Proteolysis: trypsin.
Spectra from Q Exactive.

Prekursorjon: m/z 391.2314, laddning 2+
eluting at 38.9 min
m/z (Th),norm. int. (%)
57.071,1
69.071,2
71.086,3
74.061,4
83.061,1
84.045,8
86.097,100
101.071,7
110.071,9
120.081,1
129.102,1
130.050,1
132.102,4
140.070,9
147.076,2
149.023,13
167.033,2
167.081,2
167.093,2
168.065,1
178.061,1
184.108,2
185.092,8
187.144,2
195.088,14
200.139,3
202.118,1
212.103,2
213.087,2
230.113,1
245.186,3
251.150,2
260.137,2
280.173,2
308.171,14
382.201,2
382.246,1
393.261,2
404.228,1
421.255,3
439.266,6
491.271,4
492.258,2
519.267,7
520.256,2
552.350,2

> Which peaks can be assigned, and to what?
m/z 132.102: y1 +L
m/z 245.186: y2 +I
m/z 382.246: y3 +H
m/z 439.266: y4 +G
m/z 552.350: y5 +L
m/z 230.113: b2 +QT
m/z 421.255: y4-H2O
m/z 212.103: b2-H2O
m/z 213.087: b2-NH3
m/z 519.267: b5-H2O
m/z 520.256: b5-NH3
m/z 260.137: b5-H2O^2
m/z 101.071: a1
m/z 202.118: a2
m/z 167.093: GH-CO internal
m/z 195.088: GH internal
m/z 251.150: HI internal
m/z 308.171: LGH internal
m/z 74.061: imm. T
m/z 84.045: imm. Q-NH3
m/z 86.097: imm. L/I
m/z 110.071: imm. H

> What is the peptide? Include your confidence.
QTLGHIL
Confidence: near certain, 99%
Lower-ranked matches: none

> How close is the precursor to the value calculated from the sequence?
Referenced to the computed m/z of 391.2320, the error is -1.5 ppm.

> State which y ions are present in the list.
y1, y2, y3, y4 and y5.

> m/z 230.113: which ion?
The signal at m/z 230.113 is annotated b2: the first 2 residues (QT), charge 1+.